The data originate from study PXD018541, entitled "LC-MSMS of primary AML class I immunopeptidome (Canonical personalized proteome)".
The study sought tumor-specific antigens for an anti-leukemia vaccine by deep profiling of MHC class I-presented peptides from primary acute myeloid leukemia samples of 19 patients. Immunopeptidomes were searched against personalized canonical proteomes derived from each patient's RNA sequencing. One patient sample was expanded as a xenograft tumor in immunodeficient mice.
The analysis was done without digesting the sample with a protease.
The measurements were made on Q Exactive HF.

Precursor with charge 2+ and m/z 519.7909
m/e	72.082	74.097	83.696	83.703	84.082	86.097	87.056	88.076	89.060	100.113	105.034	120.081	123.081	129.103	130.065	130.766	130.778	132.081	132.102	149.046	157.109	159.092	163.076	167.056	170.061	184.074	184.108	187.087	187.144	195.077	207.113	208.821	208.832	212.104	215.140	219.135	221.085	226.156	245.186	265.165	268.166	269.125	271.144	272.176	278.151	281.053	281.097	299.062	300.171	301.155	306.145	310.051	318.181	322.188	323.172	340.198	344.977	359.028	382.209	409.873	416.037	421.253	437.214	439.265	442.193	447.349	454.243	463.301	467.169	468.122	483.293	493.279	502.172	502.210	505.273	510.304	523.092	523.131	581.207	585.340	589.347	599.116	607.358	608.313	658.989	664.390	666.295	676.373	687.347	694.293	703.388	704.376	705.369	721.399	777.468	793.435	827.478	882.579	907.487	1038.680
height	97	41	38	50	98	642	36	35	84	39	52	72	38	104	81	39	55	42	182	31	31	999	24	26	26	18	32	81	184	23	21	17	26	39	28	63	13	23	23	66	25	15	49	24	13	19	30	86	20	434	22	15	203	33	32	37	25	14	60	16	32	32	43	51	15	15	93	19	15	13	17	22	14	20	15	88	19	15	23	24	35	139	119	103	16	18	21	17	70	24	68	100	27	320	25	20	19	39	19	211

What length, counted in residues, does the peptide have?
A total of 9 residues.

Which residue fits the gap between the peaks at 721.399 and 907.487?
That is a gap of 186.088, so it matches tryptophan (W) (residue mass 186.079).

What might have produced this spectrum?
* NPKNPGLWL: almost certain

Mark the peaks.
132.102 (y1+); 318.181 (y2+); 585.340 (y5+); 827.478 (y7+); 212.104 (b2+); 340.198 (b3+); 454.243 (b4+); 608.313 (b6+); 721.399 (b7+); 907.487 (b8+); 300.171 (y2-H2O+); 195.077 (b2-NH3+); 322.188 (b3-H2O+); 323.172 (b3-NH3+); 437.214 (b4-NH3+); 703.388 (b7-H2O+); 704.376 (b7-NH3+); 87.056 (a1+); 184.108 (a2+); 226.156 (internal-PK); 268.166 (internal-PGL); 269.125 (internal-NPG); 382.209 (internal-NPGL); 607.358 (internal-PKNPGL); 84.082 (imm. K-NH3); 86.097 (imm. L/I); 159.092 (imm. W)

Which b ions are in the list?
b2, b3, b4, b6, b7 and b8.

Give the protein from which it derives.
Pre-mRNA-processing factor 6 (PRPF6, O94906), residues 773 to 781.

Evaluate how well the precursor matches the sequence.
Calculated m/z: 519.7902; error: +1.4 ppm.

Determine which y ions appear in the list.
y1, y2, y5 and y7.